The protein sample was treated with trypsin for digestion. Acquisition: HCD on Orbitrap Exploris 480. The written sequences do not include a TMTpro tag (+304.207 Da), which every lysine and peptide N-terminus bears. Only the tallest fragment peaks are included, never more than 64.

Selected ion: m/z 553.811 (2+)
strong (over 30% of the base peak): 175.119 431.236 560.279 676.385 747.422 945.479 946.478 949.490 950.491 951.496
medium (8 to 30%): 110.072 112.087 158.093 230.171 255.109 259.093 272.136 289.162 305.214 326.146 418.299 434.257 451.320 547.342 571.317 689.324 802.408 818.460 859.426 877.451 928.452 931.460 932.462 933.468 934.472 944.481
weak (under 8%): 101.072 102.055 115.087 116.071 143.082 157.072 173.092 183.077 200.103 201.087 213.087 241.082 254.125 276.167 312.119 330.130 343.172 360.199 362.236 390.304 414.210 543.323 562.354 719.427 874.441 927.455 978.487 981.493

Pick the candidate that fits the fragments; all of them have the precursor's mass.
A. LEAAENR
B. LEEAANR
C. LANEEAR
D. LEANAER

B, LEEAANR. Matching the b and y ions to the spectrum gives 7 for A, 11 for B, 3 for C and 5 for D.

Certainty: 0.99
Peak identities: 175.119 (y1 +R); 289.162 (y2 +N); 360.199 (y3 +A); 431.236 (y4 +A); 560.279 (y5 +E); 689.324 (y6 +E); 418.299 (b1 +L); 547.342 (b2 +E); 676.385 (b3 +E); 747.422 (b4 +A); 818.460 (b5 +A); 158.093 (y1-NH3); 272.136 (y2-NH3); 343.172 (y3-NH3); 414.210 (y4-NH3); 390.304 (a1); 719.427 (a4); 312.119 (EEA-H2O internal); 330.130 (EEA internal); 102.055 (imm(E)); 112.087 (imm(R-NH3)); 305.214 (intact tag)